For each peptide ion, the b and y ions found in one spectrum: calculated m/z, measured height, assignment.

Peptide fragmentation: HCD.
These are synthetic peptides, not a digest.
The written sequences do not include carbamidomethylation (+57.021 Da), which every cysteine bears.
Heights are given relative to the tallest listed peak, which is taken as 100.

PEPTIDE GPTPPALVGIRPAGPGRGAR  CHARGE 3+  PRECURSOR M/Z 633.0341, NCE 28
155.08	18	b2
175.12	2	y1
256.13	25	b3
353.18	2	b4
419.74	1	y9^2
521.27	2	b6
582.84	8	y12^2
614.36	4	b13^2
688.92	5	y14^2
724.43	9	y15^2
772.96	57	y16^2
821.49	100	y17^2
838.46	2	y9
872.01	27	y18^2

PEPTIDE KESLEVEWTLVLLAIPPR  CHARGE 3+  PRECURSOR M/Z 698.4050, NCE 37
175.12	47	y1
258.14	6	b2
272.17	8	y2
369.22	100	y3
482.31	55	y4
551.77	4	b9^2
553.35	100	y5
587.30	12	b5
608.32	6	b10^2
666.43	80	y6
686.37	18	b6
779.51	56	y7
815.41	21	b7
878.58	26	y8
991.67	8	y9
1001.49	11	b8
1092.71	3	y10
1102.54	29	b9
1215.63	28	b10
1314.69	21	b11
1427.78	7	b12

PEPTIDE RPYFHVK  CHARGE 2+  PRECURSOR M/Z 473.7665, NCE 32
147.11	40	y1
246.18	30	y2
254.16	1	b2
351.18	89	b5^2
383.24	4	y3
395.72	4	y6^2
400.71	6	b6^2
417.22	4	b3
530.31	2	y4
564.29	70	b4
701.35	100	b5
790.42	9	y6
800.42	24	b6

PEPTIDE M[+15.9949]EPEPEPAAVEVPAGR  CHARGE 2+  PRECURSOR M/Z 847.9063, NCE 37
175.12	6	y1
232.14	2	y2
277.09	27	b2
303.18	2	y3
374.14	10	b3
400.23	57	y4
483.77	28	y10^2
499.30	36	y5
503.18	7	b4
548.29	1	y11^2
596.82	4	y12^2
600.23	1	b5
628.34	26	y6
709.87	1	y14^2
727.41	20	y7
729.28	1	b6
798.45	23	y8
869.48	12	y9
966.54	100	y10
968.40	1	b9
1095.58	6	y11
1192.63	75	y12
1321.67	4	y13
1418.73	17	y14
1547.77	1	y15

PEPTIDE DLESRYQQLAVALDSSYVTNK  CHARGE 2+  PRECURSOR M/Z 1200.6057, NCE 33
147.11	17	y1
229.12	7	b2
261.16	51	y2
358.16	2	b3
362.20	100	y3
461.27	37	y4
601.29	11	b5
602.80	48	b10^2
624.34	19	y5
652.34	28	b11^2
687.85	35	b12^2
711.37	15	y6
744.40	4	b13^2
764.36	6	b6
798.40	43	y7
801.91	2	b14^2
845.43	2	b15^2
892.42	18	b7
913.43	25	y8
1020.47	20	b8
1022.03	10	y18^2
1026.51	15	y9
1086.55	2	y19^2
1097.55	34	y10
1133.56	27	b9
1143.09	12	y20^2
1196.62	8	y11
1204.60	43	b10
1267.65	12	y12
1303.66	64	b11
1374.70	29	b12
1380.74	4	y13
1487.79	15	b13
1602.81	23	b14
1689.84	4	b15
1776.88	2	b16

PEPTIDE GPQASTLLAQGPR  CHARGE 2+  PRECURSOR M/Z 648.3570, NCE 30
155.08	17	b2
175.12	1	y1
272.17	5	y2
283.14	29	b3
329.19	19	y3
354.18	26	b4
441.21	11	b5
457.25	14	y4
528.29	42	y5
542.26	2	b6
571.32	1	y11^2
619.85	9	y12^2
641.37	53	y6
655.34	4	b7
754.46	38	y7
768.43	3	b8
839.46	1	b9
855.50	51	y8
942.54	100	y9
967.52	1	b10
1013.57	77	y10
1141.63	23	y11

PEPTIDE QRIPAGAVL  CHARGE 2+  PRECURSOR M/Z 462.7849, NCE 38
132.10	22	y1
231.17	11	y2
248.16	2	b4^2
283.67	2	b5^2
285.17	13	b2
312.18	5	b6^2
347.70	3	b7^2
398.25	10	b3
495.30	1	b4
527.32	1	y6
566.34	4	b5
623.36	57	b6
694.40	100	b7
793.47	7	b8

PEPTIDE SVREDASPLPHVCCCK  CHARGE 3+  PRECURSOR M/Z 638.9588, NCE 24
147.11	14	y1
421.70	20	b8^2
432.17	9	y6^2
478.25	11	b9^2
480.70	100	y7^2
585.76	13	y9^2
587.28	8	b5
595.30	14	b11^2
627.20	7	y4
644.84	10	b12^2
664.80	9	y11^2
726.27	14	y5
745.35	19	b7
863.33	16	y6
955.48	48	b9
960.38	52	y7

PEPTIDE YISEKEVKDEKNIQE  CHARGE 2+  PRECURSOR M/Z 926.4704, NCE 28
276.12	22	y2
277.15	16	b2
364.19	4	b3
389.20	4	y3
493.23	4	b4
503.25	6	y4
621.32	7	b5
631.34	5	y5
675.35	4	b11^2
680.36	9	y11^2
732.37	21	b12^2
744.88	5	y12^2
750.37	18	b6
760.38	12	y6
788.40	46	y13^2
788.91	76	b13^2
844.94	15	y14^2
849.44	18	b7
852.94	100	b14^2
875.41	15	y7
977.53	7	b8
1003.51	18	y8
1092.56	13	b9
1102.57	10	y9
1221.60	6	b10
1231.62	13	y10
1349.69	10	b11
1359.71	6	y11
1463.74	4	b12
1575.79	7	y13
1576.82	16	b13

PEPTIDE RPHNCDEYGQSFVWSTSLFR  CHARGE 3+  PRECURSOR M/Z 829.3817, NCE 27
254.16	38	b2
390.66	9	b6^2
435.27	6	y3
455.19	14	b7^2
522.30	9	y4
536.72	13	b8^2
623.35	15	y5
629.26	33	b10^2
672.77	40	b11^2
710.38	49	y6
746.31	28	b12^2
795.84	33	b13^2
888.88	8	b14^2
896.46	100	y7
909.36	12	b7
995.53	45	y8
1072.43	13	b8
1142.60	23	y9
1229.63	24	y10
1414.71	11	y12
1491.61	6	b12
1590.68	6	b13